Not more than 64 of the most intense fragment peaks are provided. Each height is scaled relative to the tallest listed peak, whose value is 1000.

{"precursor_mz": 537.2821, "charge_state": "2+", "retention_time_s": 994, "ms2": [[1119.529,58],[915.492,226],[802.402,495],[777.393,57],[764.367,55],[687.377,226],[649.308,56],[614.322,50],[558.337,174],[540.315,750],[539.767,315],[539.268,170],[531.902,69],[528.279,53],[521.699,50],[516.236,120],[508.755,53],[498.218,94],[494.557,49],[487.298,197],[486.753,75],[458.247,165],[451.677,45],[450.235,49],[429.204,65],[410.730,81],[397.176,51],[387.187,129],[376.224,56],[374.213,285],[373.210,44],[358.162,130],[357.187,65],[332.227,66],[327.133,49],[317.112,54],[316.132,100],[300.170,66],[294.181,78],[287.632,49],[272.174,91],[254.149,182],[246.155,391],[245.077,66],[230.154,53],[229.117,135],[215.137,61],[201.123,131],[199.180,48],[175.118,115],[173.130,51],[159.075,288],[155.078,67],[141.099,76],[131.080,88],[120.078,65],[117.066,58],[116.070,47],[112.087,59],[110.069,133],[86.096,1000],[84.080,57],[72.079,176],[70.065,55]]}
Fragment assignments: 175.118 [y1 +R], 246.155 [y2 +A], 374.213 [y3 +Q], 487.298 [y4 +L], 558.337 [y5 +A], 687.377 [y6 +E], 802.402 [y7 +D], 915.492 [y8 +L], 458.247 [y8++], 159.075 [b2 +AS], 387.187 [b4 +LD], 516.236 [b5 +E], 357.187 [y3-NH3], 254.149 [b3-H2O], 498.218 [b5-H2O], 131.080 [a2], 528.279 [parent-H2O++], 173.130 [int. SL-CO], 201.123 [int. SL], 229.117 [int. LD], 245.077 [int. DE], 358.162 [int. LDE], 86.096 [imm L/I], 112.087 [imm R-NH3]
Assignment: ASLDEALQAR [99%]
Monoisotopic mass: 1072.5513 Da
Stretches of unproven order: A1-S2

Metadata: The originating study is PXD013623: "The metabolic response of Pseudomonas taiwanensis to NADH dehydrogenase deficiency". Source organism: Pseudomonas taiwanensis. Conditions of this sample: strain: VLB120; material: cells. Protein digestion was performed with trypsin. Instrument = 6550 iFunnel Q-TOF LC/MS.